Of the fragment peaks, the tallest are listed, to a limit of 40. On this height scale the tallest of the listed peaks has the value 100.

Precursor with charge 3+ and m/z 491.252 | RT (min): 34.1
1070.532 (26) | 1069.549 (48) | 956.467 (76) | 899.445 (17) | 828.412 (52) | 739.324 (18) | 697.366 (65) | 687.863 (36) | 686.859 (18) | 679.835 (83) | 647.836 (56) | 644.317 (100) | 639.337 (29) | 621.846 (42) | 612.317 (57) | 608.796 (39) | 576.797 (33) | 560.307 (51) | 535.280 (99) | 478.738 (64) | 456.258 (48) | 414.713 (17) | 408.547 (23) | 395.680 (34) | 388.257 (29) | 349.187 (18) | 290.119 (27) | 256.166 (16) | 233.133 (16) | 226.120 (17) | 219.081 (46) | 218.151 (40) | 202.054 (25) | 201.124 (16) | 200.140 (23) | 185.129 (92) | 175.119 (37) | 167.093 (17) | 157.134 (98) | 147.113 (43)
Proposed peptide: LAAM(+15.99)LGAMHGDGIAK, firm
Modifications: oxidation on M4; Protein: (thale cress) hypothetical protein (AXX17_At5g56720, A0A178UDG0); Residues: 180-194; Organism: Arabidopsis thaliana; Precursor neutral mass: 1470.734 Da; Residues the ladder does not order: G10-D11, G12-I13
Annotated peaks: 644.317 = y13²⁺; 535.280 = y11²⁺; 157.134 = a2; 185.129 = b2; 679.835 = y14²⁺; 956.467 = y10; 697.366 = y7; 478.738 = y10²⁺; 612.317 = y13-CH4SO²⁺; 647.836 = y14-CH4SO²⁺; 828.412 = y8; 560.307 = y6; 1069.549 = y11; 219.081 = internal AM(+15.99); 147.113 = y1; 218.151 = y2; 608.796 = y12²⁺; 576.797 = y12-CH4SO²⁺; 388.257 = y4; 290.119 = internal AAM(+15.99); 200.140 = y2-H2O; 349.187 = y7²⁺; 899.445 = y9; 256.166 = b3; 201.124 = y2-NH3

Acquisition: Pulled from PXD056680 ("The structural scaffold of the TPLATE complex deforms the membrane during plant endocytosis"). Biological source: Arabidopsis thaliana. The study determines the structure and flexibility of the plant TPLATE endocytic complex by integrative structural approaches including crosslinking mass spectrometry. Digested with trypsin.